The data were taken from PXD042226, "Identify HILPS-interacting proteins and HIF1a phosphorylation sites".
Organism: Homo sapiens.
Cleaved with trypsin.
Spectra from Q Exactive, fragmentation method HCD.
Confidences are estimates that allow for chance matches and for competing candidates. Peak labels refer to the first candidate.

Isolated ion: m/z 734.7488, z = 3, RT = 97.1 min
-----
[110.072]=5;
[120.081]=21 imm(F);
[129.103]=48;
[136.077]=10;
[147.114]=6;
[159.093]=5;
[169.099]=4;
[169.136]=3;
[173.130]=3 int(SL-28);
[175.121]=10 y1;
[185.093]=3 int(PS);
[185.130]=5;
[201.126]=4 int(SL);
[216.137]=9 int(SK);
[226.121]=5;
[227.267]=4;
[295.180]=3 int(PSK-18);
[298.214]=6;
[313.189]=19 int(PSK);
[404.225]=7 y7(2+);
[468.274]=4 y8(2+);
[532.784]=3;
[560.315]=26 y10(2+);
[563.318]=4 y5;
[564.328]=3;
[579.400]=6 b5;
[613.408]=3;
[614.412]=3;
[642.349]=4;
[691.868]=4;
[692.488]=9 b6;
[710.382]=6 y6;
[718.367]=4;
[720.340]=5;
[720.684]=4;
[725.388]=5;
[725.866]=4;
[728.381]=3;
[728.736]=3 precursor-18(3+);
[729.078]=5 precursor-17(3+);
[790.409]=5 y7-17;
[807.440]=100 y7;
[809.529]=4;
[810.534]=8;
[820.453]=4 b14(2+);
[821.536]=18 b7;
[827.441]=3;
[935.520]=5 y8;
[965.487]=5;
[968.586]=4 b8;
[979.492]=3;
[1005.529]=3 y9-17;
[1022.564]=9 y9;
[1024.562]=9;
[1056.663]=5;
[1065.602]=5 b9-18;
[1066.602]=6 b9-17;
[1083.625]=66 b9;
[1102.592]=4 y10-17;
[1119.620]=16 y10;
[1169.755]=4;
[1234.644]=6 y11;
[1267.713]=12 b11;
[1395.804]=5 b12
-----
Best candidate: RPVLLIEFDPSKPFSLTSR
Confidence: almost certain
PTMs: none | Precursor error: +1.7 ppm | Bonds covered: 11 of 18 | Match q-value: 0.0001 | From protein: DNA repair endonuclease XPF (ERCC4, Q92889) | Protein positions: 754-772 | Organism: Homo sapiens